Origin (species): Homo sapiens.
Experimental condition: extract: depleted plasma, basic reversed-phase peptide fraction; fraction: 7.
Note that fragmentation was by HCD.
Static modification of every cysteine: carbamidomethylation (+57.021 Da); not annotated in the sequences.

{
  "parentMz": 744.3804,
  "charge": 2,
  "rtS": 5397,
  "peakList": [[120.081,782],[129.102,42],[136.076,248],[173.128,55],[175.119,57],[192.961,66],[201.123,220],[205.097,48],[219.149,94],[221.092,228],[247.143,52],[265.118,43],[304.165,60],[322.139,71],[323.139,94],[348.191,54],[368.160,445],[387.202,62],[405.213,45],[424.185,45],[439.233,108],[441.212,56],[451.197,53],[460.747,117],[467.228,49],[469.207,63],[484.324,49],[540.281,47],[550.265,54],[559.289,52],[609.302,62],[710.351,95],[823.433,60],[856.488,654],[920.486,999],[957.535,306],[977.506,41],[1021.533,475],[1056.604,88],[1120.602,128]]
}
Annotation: [(120.081, "imm F"), (136.076, "imm Y"), (173.128, "internal VT-CO"), (175.119, "y1"), (201.123, "internal VT"), (205.097, "internal GF"), (219.149, "internal FV-CO"), (221.092, "b2"), (247.143, "internal FV"), (304.165, "internal GFV"), (348.191, "internal FVT"), (368.160, "b3"), (405.213, "internal GFVT"), (439.233, "a4"), (460.747, "y8^2"), (467.228, "b4"), (550.265, "b5-H2O"), (609.302, "y5"), (710.351, "y6"), (823.433, "y7"), (856.488, "y8-CH4SO"), (920.486, "y8"), (957.535, "y9-CH4SO"), (1021.533, "y9"), (1056.604, "y10-CH4SO"), (1120.602, "y10")]
First choice: YGFVTPLTSM[Oxidation]SIR
Estimated confidence: near certain
Alternatives: none
PTMs: oxidation on M10
Precursor mass error: -1.8 ppm
Backbone bonds with an ion: 8 of 12
Taxon: Homo sapiens